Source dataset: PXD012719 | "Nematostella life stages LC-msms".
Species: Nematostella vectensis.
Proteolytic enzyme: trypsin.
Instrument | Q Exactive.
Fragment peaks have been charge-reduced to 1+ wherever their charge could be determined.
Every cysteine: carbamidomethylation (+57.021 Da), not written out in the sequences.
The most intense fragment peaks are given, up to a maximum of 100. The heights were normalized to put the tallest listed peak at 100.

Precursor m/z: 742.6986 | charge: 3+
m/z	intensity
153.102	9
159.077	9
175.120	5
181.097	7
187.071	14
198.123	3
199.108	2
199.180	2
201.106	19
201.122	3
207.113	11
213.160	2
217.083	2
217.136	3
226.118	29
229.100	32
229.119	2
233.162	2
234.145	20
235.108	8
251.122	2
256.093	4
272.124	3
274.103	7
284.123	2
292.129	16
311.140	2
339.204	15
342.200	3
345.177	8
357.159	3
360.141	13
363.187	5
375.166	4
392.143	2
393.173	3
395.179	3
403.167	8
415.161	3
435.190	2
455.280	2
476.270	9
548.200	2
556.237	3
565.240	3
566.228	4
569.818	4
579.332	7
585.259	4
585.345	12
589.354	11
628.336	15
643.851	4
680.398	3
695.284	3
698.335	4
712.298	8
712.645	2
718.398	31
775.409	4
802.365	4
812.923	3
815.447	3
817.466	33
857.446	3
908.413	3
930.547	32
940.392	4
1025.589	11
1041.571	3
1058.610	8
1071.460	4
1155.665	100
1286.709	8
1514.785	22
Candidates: {"GESFYQPMMPQLVELLESK": "confident, 99%"}
Modifications: none; Elemental formula: C100H156N22O31S2; Theoretical neutral mass: 2225.0748 Da; Mass error: -0.4 ppm; Backbone bonds with an ion: 13 of 18; Species: Nematostella vectensis; Order not fixed by the main ion series: G1-E2, F4-Q6, P7-M8, S18-K19
Peak annotations: 234.145 -> y2, 363.187 -> y3, 476.270 -> y4, 589.354 -> y5, 718.398 -> y6, 817.466 -> y7, 930.547 -> y8, 1058.610 -> y9, 1155.665 -> y10, 1286.709 -> y11, 643.851 -> y11^2, 1514.785 -> y13, 187.071 -> b2, 274.103 -> b3, 712.298 -> b6, 940.392 -> b8, 345.177 -> y3-H2O, 1041.571 -> y9-NH3, 569.818 -> y10-NH3^2, 812.923 -> y14-H2O^2, 256.093 -> b3-H2O, 403.167 -> b4-H2O, 566.228 -> b5-H2O, 159.077 -> a2, 198.123 -> internal QP-CO, 201.106 -> internal PM-CO, 201.122 -> internal VE-CO, 207.113 -> internal SF-CO, 213.160 -> internal LV, 217.083 -> internal ES, 226.118 -> internal QP, 229.100 -> internal PM, 229.119 -> internal VE, 235.108 -> internal SF, 292.129 -> internal YQ, 311.140 -> internal FY, 339.204 -> internal PQL, 342.200 -> internal LVE, 357.159 -> internal QPM, 360.141 -> internal PMM, 680.398 -> internal PQLVEL, 698.335 -> internal PMMPQL